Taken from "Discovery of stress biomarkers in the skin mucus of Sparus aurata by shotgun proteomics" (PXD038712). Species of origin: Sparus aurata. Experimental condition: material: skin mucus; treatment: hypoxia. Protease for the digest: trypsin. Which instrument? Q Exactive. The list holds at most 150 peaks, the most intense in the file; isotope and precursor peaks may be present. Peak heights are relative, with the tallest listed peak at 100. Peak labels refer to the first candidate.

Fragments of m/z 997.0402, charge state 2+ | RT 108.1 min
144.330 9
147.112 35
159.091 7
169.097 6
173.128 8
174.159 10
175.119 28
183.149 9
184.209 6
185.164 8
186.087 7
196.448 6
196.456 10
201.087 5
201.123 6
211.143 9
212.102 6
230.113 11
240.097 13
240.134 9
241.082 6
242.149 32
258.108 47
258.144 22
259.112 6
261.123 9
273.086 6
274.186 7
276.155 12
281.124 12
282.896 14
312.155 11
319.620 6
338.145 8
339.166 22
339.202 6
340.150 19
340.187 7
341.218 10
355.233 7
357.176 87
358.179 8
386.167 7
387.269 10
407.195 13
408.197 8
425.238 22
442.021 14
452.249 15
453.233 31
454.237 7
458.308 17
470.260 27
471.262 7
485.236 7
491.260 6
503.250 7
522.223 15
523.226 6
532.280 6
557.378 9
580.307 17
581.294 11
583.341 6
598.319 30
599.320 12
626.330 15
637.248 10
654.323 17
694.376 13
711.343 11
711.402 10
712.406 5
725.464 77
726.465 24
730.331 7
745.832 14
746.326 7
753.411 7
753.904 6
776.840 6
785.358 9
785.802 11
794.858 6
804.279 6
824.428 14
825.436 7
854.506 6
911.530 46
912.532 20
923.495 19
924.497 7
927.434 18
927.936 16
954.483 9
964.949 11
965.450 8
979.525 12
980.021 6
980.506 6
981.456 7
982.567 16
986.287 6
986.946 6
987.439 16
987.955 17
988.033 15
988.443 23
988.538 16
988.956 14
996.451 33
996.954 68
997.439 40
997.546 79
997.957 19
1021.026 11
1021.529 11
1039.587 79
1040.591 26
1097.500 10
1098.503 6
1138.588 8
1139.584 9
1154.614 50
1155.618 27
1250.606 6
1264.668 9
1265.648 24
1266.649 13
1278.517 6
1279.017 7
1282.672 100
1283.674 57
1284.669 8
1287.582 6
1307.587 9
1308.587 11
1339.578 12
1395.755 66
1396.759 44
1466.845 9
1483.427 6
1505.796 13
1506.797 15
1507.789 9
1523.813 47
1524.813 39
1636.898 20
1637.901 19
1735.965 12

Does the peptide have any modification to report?
Negative.

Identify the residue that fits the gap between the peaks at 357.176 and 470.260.
The step is 113.084; leucine or isoleucine (L/I) has residue mass 113.084 and matches it.

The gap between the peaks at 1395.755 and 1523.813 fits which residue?
For a gap of 128.058, the match is glutamine (Q), with residue mass 128.059.

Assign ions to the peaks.
175.119 y1, 274.186 y2, 387.269 y3, 458.308 y4, 557.378 y5, 725.464 y7, 854.506 y8, 911.530 y9, 982.567 y10, 1039.587 y11, 1154.614 y12, 1282.672 y13, 1395.755 y14, 1523.813 y15, 1636.898 y16, 1735.965 y17, 258.108 b2, 357.176 b3, 470.260 b4, 598.319 b5, 711.402 b6, 954.483 b8, 1264.668 y13-H2O, 1265.648 y13-NH3, 1505.796 y15-H2O, 1506.797 y15-NH3, 753.411 y15-H2O++, 240.097 b2-H2O, 241.082 b2-NH3, 339.166 b3-H2O, 340.150 b3-NH3, 452.249 b4-H2O, 453.233 b4-NH3, 580.307 b5-H2O, 581.294 b5-NH3, 694.376 b6-NH3, 1250.606 b12-H2O, 230.113 a2, 988.033 p-H2O++, 169.097 internal PA, 186.087 internal GAG, 242.149 internal IQ, 339.202 internal PAVA, 341.218 internal VIQ, 355.233 internal IQI, 485.236 internal QIQD, 259.112 b2 isotope, 358.179 b3 isotope, 454.237 b4-NH3 isotope, 471.262 b4 isotope, 599.320 b5 isotope, 712.406 b6 isotope, 726.465 y7 isotope, 912.532 y9 isotope, 988.538 p-H2O++ isotope, 1040.591 y11 isotope, 1155.618 y12 isotope, 1266.649 y13-NH3 isotope, 1283.674 y13 isotope, 1284.669 y13 2nd isotope, 1396.759 y14 isotope, 1507.789 y15-NH3 isotope, 1524.813 y15 isotope, 1637.901 y16 isotope

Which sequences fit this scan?
QEVIQIQDGAGEPAVALVR
How sure: 0.99

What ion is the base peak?
m/z 1282.672, ion y13, the last 13 residues (QDGAGEPAVALVR), charge 1+.